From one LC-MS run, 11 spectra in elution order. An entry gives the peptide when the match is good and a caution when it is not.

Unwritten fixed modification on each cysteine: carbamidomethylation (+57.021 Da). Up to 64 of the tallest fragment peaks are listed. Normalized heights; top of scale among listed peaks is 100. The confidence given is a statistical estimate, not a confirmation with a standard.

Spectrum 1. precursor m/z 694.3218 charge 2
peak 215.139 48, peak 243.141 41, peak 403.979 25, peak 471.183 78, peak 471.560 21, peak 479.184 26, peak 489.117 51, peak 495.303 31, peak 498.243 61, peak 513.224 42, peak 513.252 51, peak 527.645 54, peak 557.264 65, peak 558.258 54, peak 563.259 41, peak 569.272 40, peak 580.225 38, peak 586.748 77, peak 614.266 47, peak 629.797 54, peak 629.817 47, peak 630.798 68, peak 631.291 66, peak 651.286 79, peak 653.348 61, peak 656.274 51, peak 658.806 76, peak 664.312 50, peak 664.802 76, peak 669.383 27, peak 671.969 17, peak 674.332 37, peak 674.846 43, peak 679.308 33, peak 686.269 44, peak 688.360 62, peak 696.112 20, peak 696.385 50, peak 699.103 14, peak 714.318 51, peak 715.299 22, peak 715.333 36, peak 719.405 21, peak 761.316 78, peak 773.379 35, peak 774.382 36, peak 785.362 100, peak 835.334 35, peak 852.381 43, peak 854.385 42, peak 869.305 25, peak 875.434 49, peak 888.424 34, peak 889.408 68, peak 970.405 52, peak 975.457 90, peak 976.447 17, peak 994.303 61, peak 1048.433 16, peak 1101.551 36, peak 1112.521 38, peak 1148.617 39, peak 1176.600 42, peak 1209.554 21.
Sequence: AGFHSNTCPQLR
Confidence in the match: very likely, 90%
Precursor error: -12.4 ppm
Identified fragments: 614.266: b6 | 658.806: y11^2+ | 715.299: b7 | 774.382: y6 | 888.424: y7 | 975.457: y8 | 1112.521: y9

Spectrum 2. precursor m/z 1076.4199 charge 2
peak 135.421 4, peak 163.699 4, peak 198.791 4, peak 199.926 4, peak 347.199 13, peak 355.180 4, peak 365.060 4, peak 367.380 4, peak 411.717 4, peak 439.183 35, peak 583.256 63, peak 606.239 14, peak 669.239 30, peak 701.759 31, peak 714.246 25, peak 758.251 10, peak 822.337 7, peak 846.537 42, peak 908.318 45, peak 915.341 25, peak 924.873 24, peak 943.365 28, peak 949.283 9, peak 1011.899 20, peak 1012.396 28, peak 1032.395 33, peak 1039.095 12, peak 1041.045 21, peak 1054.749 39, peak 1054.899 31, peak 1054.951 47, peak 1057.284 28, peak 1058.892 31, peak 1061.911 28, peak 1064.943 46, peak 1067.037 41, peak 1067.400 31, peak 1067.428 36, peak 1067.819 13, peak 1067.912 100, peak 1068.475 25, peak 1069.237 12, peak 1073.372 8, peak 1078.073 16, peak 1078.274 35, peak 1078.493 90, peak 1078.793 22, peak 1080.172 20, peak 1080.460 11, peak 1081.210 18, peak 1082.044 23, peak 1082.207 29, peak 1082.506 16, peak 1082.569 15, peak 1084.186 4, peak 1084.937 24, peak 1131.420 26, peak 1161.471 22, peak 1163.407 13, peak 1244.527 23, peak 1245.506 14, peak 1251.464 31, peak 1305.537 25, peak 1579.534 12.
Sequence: EHAECSHGLCCLDCTFR
Confidence in the match: very likely, 90%
Precursor error: -6.4 ppm
Identified fragments: 583.256: y4 | 714.246: b6 | 908.318: b8 | 943.365: y15^2+ | 1011.899: y16^2+ | 1012.396: y16^2+ M+1 | 1067.428: prec-H2O^2+ | 1067.912: prec-NH3^2+ | 1131.420: y8 | 1163.407: b10-H2O | 1244.527: y9

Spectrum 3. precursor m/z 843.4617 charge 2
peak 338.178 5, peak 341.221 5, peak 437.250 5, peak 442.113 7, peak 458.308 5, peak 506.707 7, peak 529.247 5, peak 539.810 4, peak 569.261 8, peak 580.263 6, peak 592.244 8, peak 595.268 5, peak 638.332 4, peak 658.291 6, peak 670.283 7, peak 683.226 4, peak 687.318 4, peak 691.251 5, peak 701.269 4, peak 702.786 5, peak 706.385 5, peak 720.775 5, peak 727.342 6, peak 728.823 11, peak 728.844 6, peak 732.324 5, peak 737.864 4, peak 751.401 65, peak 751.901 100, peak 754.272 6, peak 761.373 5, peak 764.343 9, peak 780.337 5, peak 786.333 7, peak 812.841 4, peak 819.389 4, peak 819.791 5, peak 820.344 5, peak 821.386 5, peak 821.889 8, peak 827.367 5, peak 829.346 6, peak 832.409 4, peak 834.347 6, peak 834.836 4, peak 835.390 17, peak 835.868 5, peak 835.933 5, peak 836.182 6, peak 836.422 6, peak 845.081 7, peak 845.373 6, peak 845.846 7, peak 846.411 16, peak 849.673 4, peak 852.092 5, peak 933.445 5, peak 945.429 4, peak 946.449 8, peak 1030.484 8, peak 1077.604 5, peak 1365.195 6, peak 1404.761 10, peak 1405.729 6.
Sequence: ALPPETHVVVAAQPTR
Confidence in the match: toss-up, 60%
Identified fragments: 751.401: y14^2+ | 751.901: y14^2+ M+1 | 1077.604: y10 | 1404.761: y13

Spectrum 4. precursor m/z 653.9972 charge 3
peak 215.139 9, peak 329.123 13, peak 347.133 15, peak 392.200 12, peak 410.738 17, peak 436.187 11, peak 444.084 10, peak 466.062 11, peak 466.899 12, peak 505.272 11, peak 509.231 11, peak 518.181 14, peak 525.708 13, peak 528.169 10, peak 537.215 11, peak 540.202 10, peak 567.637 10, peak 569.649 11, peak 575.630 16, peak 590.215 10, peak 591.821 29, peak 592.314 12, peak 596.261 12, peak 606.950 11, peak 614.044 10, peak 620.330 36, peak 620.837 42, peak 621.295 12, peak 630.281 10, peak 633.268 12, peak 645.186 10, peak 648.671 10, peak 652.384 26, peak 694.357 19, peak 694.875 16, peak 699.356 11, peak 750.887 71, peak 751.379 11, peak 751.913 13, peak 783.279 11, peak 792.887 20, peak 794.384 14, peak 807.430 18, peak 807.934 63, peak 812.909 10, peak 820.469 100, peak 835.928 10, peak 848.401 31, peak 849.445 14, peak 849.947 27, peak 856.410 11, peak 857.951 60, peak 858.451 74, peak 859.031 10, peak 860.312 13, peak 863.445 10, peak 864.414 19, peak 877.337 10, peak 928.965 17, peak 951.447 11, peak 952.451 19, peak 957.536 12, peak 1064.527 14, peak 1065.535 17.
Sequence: NMTLNFGPQHPAAHGVLR
Confidence in the match: very likely, 90%
Precursor error: -10.2 ppm
Identified fragments: 329.123: b3-H2O | 347.133: b3 | 410.738: y8^2+ | 591.821: y11^2+ | 620.330: y12^2+ | 620.837: y12^2+ M+1 | 652.384: y6 | 750.887: y14^2+ | 807.430: y15^2+ | 820.469: y8 | 849.445: y16-NH3^2+ | 849.947: y16-NH3^2+ M+1 | 857.951: y16^2+ | 858.451: y16^2+ M+1 | 957.536: y9

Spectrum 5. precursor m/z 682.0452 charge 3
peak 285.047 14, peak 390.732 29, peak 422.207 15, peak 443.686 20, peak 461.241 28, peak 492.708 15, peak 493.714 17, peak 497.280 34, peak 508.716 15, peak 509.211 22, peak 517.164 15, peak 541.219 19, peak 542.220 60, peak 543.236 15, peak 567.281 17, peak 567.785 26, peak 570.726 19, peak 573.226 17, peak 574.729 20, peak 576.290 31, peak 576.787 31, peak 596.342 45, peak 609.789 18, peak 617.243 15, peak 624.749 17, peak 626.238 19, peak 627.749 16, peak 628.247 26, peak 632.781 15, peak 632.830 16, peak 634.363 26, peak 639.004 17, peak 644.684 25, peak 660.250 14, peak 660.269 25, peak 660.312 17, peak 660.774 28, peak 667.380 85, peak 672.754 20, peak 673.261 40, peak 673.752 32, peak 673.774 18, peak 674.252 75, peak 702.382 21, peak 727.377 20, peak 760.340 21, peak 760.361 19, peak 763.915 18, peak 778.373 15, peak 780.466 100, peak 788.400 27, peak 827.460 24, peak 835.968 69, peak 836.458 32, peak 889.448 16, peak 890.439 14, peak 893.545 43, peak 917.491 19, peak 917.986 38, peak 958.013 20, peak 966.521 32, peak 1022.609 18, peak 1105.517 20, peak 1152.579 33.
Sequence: LPYPLHNSTQIIAVHNVK
Confidence in the match: very likely, 90%
Precursor error: -6.2 ppm
Identified fragments: 390.732: y7^2+ | 422.207: int(AVHN) | 497.280: y4 | 567.281: b10-H2O^2+ | 567.785: b10-NH3^2+ | 576.290: b10^2+ | 576.787: b10^2+ M+1 | 596.342: y5 | 632.830: b11^2+ | 667.380: y6 | 780.466: y7 | 827.460: y15-NH3^2+ | 835.968: y15^2+ | 893.545: y8 | 917.491: y16^2+ | 917.986: y16^2+ M+1

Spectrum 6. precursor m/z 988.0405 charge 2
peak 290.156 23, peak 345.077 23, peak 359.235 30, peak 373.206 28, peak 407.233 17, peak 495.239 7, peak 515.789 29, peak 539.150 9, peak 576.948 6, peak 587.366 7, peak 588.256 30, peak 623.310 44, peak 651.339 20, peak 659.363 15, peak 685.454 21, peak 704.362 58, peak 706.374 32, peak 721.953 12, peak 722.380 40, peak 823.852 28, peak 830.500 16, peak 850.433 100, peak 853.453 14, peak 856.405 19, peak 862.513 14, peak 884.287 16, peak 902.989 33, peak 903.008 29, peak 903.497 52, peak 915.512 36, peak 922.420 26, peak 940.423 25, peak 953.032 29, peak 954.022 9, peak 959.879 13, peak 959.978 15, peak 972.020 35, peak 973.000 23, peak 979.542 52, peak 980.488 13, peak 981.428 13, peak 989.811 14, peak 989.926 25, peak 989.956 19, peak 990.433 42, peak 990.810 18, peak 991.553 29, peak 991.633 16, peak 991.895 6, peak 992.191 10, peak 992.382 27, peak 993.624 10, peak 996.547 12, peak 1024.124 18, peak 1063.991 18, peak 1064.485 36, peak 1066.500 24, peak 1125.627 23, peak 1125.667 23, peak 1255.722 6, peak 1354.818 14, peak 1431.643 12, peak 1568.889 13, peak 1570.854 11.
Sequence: AVHVESVQPLSLENLALR
Confidence in the match: very likely, 90%
Precursor error: -11.8 ppm
Identified fragments: 290.156: b3-H2O | 359.235: y3 | 407.233: b4 | 623.310: b6 | 704.362: b7-H2O | 722.380: b7 | 850.433: b8 | 903.008: y16^2+ | 915.512: y8 | 979.542: prec-NH3^2+ | 1125.667: y10 | 1568.889: y14

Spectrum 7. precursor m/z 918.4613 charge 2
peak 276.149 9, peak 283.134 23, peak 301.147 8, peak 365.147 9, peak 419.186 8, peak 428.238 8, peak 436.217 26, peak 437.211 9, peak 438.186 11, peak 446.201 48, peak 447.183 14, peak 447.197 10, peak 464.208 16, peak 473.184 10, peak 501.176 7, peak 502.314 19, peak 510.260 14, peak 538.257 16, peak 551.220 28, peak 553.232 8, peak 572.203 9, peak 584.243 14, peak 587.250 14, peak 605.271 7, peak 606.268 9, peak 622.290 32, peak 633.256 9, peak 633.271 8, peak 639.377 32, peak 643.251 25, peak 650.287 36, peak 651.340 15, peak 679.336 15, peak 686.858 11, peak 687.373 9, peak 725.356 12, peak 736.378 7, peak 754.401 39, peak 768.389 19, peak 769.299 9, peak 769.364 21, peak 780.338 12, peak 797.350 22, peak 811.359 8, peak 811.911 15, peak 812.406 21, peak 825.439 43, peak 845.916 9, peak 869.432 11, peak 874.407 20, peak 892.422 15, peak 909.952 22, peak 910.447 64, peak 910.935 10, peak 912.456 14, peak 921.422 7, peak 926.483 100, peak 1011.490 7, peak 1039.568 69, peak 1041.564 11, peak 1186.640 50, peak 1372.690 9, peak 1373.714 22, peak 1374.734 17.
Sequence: VNSYWFITADHLIEK
Confidence in the match: near certain, 99%
Precursor error: -9.4 ppm
Identified fragments: 276.149: y2 | 283.134: b3-H2O | 301.147: b3 | 436.217: a4 | 437.211: int(ADHL) | 446.201: b4-H2O | 447.183: b4-NH3 | 464.208: b4 | 502.314: y4 | 551.220: int(NSYW) | 584.243: int(SYWF) | 622.290: a5 | 633.256: b5-NH3 | 639.377: y5 | 650.287: b5 | 686.858: y11^2+ | 754.401: y6 | 768.389: y12^2+ | 769.364: a6 | 797.350: b6 | 811.911: y13^2+ | 812.406: y13^2+ M+1 | 825.439: y7 | 892.422: b7-H2O | 909.952: prec-NH3^2+ | 910.447: b7 | 926.483: y8 | 1011.490: b8 | 1039.568: y9 | 1186.640: y10

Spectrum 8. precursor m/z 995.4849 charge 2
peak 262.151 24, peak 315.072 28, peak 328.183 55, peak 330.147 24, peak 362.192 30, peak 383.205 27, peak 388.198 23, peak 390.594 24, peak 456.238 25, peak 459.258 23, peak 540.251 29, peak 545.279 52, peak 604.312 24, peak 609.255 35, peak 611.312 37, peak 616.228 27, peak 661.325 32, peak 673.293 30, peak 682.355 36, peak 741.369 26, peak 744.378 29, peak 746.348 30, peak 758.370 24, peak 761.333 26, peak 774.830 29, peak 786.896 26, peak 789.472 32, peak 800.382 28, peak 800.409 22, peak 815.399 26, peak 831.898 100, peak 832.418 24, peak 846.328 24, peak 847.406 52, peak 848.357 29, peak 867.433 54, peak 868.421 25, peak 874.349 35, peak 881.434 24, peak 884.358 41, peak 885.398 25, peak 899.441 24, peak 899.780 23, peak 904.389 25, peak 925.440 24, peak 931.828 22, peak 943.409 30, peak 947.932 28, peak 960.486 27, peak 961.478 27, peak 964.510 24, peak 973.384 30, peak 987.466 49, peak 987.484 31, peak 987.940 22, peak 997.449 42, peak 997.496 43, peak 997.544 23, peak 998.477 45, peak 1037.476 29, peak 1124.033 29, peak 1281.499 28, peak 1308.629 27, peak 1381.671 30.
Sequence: IDVPWAGQYITSNPCIR
Confidence in the match: near certain, 99%
Precursor error: -11.3 ppm
Identified fragments: 328.183: b3 | 383.205: int(VPW) | 540.251: int(PWAGQ) | 545.279: y4 | 611.312: b5 | 682.355: b6 | 746.348: y6 | 831.898: y14^2+ | 847.406: y7 | 867.433: b8 | 881.434: y15^2+ | 960.486: y8 | 1308.629: y11

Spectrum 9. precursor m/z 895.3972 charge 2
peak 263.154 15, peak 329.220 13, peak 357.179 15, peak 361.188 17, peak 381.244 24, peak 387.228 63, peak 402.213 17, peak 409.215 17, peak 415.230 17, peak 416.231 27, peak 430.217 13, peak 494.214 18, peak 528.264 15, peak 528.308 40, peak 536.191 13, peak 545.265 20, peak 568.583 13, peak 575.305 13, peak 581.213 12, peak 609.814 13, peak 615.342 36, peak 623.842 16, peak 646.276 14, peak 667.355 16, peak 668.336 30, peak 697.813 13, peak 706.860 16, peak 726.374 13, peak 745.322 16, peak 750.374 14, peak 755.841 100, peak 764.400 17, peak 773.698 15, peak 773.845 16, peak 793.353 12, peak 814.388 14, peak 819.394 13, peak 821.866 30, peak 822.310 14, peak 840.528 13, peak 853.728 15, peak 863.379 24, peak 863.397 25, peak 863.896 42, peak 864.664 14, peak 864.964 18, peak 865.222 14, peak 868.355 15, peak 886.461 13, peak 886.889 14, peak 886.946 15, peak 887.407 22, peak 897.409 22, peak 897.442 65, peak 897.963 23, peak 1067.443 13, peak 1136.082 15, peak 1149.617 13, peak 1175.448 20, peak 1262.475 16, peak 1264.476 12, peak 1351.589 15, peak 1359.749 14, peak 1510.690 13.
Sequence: FPGLISGCTM[Oxidation]DWFSR
Confidence in the match: very likely, 90%
Precursor error: -9.2 ppm
Identified fragments: 409.215: y3 | 415.230: b4 | 528.308: b5 | 615.342: b6 | 793.353: y6-CH4SO | 814.388: b8-H2O | 821.866: y14^2+ | 863.397: prec-CH4SO^2+ | 863.896: prec-CH4SO^2+ M+1 | 886.889: prec-NH3^2+ | 1175.448: y9 | 1262.475: y10

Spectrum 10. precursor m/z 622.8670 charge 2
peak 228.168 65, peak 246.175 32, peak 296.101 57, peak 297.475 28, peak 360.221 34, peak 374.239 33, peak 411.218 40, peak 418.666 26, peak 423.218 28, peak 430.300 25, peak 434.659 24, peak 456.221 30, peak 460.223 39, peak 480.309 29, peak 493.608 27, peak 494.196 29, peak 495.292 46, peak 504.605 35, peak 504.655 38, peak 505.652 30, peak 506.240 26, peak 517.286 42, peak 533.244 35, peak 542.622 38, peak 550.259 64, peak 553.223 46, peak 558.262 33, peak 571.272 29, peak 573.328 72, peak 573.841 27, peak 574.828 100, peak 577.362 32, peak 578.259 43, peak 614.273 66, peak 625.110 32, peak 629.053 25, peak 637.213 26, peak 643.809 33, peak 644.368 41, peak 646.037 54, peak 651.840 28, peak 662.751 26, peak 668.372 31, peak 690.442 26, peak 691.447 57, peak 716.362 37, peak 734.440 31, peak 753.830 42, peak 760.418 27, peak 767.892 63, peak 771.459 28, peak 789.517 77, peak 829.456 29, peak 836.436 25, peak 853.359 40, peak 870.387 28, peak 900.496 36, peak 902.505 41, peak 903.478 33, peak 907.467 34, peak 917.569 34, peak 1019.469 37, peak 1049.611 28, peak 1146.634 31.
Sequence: VPMQVLFLAVK
Confidence in the match: very likely, 90%
Precursor error: -13.5 ppm
Identified fragments: 228.168: y2-H2O | 246.175: y2 | 430.300: y4 | 456.221: b4 | 573.328: y10^2+ | 577.362: y5 | 668.372: b6 | 690.442: y6 | 789.517: y7 | 917.569: y8

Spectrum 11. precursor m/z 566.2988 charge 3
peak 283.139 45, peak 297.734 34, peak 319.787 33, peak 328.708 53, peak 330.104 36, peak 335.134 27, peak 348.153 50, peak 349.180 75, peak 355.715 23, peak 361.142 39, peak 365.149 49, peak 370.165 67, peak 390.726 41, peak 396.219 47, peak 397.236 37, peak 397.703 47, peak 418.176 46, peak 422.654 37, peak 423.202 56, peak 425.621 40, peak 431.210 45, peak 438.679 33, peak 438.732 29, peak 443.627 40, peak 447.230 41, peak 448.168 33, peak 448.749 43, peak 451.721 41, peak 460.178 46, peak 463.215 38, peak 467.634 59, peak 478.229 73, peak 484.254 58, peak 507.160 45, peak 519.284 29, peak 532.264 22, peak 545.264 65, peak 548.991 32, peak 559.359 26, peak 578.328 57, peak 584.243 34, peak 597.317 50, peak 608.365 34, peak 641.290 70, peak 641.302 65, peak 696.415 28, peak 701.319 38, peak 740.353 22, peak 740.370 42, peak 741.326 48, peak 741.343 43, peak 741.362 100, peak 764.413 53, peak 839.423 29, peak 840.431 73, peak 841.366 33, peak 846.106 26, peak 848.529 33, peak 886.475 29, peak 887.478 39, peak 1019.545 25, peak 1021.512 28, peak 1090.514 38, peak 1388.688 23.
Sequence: VLPAGGISYVVYEAMK
Confidence in the match: very likely, 90%
Precursor error: -9.4 ppm
Identified fragments: 478.229: y4 | 545.264: y9^2+ | 608.365: b7 | 641.302: y5 | 740.370: y6 | 839.423: y7

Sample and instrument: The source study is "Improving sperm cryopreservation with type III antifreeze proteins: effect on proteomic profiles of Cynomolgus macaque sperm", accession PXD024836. The sample: organism: Macaca fascicularis; material: sperm. Proteolytic enzyme: trypsin. Tandem mass spectra were obtained on timsTOF Pro.